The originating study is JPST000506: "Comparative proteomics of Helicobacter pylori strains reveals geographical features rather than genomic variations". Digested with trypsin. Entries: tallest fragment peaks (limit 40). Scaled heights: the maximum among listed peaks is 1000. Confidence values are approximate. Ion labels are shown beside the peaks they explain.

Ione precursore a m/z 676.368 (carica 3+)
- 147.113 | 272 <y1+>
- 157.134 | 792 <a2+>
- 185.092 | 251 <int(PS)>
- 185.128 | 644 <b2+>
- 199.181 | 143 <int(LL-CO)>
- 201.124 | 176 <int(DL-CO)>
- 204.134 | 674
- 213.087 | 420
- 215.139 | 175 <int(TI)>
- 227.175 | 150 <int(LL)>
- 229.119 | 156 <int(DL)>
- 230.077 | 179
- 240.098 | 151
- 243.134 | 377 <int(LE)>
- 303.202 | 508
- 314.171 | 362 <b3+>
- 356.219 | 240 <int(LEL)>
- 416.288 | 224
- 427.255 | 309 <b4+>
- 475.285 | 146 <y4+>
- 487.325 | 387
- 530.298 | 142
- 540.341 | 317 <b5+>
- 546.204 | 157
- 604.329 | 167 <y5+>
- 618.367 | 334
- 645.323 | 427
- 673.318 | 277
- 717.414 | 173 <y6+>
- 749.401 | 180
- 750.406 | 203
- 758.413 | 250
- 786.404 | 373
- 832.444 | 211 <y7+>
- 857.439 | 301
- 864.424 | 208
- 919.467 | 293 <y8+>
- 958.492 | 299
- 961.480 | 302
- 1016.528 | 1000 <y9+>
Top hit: ALELLLEQTPSDLENTIK, probability 99%
Monoisotopic mass: 2026.0834 Da | Matched intensity: 51% | Bond coverage: 11 of 17 | Observed mass: 2026.082 Da | Order not shown by the fragments: A1-L2, L6-T9, N15-I17